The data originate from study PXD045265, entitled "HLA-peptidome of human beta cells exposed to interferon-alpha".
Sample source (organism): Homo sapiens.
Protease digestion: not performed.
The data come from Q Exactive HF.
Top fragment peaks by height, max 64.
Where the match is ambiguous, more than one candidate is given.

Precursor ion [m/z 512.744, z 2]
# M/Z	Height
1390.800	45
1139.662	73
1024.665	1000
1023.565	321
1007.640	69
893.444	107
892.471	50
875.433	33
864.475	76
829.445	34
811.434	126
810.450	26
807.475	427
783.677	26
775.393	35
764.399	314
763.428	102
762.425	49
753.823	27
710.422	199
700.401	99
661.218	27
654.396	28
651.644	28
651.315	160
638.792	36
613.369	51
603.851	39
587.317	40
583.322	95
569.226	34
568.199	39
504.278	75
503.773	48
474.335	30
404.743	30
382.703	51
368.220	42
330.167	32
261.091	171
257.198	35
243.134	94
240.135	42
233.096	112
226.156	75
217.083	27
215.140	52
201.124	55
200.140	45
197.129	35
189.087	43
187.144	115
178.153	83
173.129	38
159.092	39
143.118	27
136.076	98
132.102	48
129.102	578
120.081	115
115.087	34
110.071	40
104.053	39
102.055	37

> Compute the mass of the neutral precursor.
1023.473 Da. Working: subtract the proton mass 1.00728 from the m/z, then multiply by 2.

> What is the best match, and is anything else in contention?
{"MEIM(+15.99)TREV": "almost certain"}

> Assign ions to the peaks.
  764.399 y6
  261.091 b2
  651.315 y5
  233.096 a2
  893.444 y7
  700.401 y6-CH4SO
  504.278 y4
  382.703 y6++
  587.317 y5-CH4SO
  104.053 Imm-M
  102.055 Imm-E
  829.445 y7-CH4SO
  875.433 y7-H2O

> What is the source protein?
Small ribosomal subunit protein eS1 (RPS3A, P61247), residues 169 to 176.

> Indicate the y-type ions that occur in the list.
y4, y5, y6 and y7.

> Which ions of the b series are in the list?
b2.

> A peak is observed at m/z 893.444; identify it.
m/z 893.444 represents y7, namely the last 7 residues (EIMTREV), charge 1+.